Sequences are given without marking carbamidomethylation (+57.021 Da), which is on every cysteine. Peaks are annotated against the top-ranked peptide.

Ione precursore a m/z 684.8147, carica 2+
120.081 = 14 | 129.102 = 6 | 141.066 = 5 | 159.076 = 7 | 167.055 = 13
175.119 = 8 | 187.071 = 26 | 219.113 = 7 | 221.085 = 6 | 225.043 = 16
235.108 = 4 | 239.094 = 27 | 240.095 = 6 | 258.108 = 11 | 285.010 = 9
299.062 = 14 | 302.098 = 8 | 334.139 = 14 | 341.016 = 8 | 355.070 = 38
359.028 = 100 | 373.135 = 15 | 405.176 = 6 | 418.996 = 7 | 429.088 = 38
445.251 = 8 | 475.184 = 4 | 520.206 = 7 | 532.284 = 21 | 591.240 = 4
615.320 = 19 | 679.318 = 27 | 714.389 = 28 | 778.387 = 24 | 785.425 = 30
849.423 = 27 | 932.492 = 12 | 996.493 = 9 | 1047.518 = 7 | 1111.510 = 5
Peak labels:
175.119	y1 +R
445.251	y5
532.284	y6 +S
679.318	y7 +M[Oxidation]
778.387	y8 +V
849.423	y9 +A
996.493	y10 +F
1111.510	y11 +D
187.071	b2 +AD
258.108	b3 +A
373.135	b4 +D
520.206	b5 +F
591.240	b6 +A
615.320	y7-64
714.389	y8-64
785.425	y9-64
932.492	y10-64
1047.518	y11-64
240.095	b3-18
159.076	a2
302.098	int DAD
334.139	int ADF
405.176	int ADFA
120.081	Imm-F
First choice: ADADFAVM[Oxidation]SGGGVR [near certain, 99%]
Modifications: oxidation on M8
Share of listed intensity explained: 53%
Cleavages seen: 9 of 13
Neutral mass: 1367.615 Da
Order taken from the database: A1-D2, G10-V13

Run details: Peptides were generated by digestion with trypsin. Instrument used: Q Exactive. Fragmentation used: HCD.